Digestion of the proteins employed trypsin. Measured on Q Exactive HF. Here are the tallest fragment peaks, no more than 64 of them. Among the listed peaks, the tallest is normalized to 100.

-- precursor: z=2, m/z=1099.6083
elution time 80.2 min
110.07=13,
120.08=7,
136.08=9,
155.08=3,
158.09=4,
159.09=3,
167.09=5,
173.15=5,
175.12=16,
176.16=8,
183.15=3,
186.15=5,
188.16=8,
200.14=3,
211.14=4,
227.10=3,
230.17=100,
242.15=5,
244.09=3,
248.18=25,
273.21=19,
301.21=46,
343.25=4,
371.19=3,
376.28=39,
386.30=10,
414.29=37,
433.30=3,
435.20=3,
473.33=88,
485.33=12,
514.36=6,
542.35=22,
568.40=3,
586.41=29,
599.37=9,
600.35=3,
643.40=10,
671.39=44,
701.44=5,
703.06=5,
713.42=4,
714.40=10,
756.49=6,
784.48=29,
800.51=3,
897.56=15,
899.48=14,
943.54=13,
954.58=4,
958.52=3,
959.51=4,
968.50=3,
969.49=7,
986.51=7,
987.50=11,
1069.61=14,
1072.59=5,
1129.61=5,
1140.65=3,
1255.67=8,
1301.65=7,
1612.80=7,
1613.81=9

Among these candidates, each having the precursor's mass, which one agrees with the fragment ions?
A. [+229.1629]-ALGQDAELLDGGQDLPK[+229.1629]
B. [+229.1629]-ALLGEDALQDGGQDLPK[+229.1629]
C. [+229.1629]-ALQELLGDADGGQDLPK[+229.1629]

The answer is [+229.1629]-ALQELLGDADGGQDLPK[+229.1629], option C. Tally of matched b and y ions: 12 for A, 10 for B and 18 for C.

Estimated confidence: almost certain, 99%
Marked peaks:
230.17 cleaved tag
473.33 y(2)
301.21 b(1)
671.39 b(4)
376.28 y(1)
414.29 b(2)
586.41 y(3)
784.48 b(5)
542.35 b(3)
273.21 a(1)
897.56 b(6)
1069.61 b(8)
943.54 y(7)
643.40 a(4)
386.30 a(2)
1613.81 b(14) 13C
1255.67 b(10)
1612.80 b(14)
1301.65 y(11)
756.49 a(5)
514.36 a(3)
1129.61 y(9)
242.15 int. LQ
701.44 y(4)
954.58 b(7)
211.14 int. LP
183.15 int. LP-CO
568.40 y(3)-H2O
1140.65 b(9)
244.09 int. QD
371.19 int. LQE